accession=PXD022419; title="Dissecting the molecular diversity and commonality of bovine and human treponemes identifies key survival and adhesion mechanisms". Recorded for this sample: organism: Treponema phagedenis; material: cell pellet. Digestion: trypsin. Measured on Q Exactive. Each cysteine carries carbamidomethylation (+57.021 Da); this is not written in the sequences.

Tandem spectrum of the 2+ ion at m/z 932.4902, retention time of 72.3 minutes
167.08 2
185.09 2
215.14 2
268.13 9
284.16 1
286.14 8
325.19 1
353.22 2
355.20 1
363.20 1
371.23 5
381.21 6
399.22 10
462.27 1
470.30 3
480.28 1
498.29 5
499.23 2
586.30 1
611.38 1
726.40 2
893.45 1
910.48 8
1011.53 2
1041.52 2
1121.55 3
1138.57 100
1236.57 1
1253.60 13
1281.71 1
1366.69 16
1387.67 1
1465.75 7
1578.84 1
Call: PSTLVLDPMPNLYFTR (confidence 99%)
Chemical formula: C86H134N20O24S; Error: +3.1 ppm; Share of listed intensity explained: 95%; Neutral mass: 1862.966 Da
Peak labels: 586.30 -> y4 | 910.48 -> y7 | 1041.52 -> y8 | 1138.57 -> y9 | 1253.60 -> y10 | 1366.69 -> y11 | 1465.75 -> y12 | 1578.84 -> y13 | 185.09 -> b2 | 286.14 -> b3 | 399.22 -> b4 | 498.29 -> b5 | 611.38 -> b6 | 726.40 -> b7 | 893.45 -> y7-NH3 | 1121.55 -> y9-NH3 | 1236.57 -> y10-NH3 | 167.08 -> b2-H2O | 268.13 -> b3-H2O | 381.21 -> b4-H2O | 480.28 -> b5-H2O | 371.23 -> a4 | 470.30 -> a5 | 215.14 -> int TL | 325.19 -> int PNL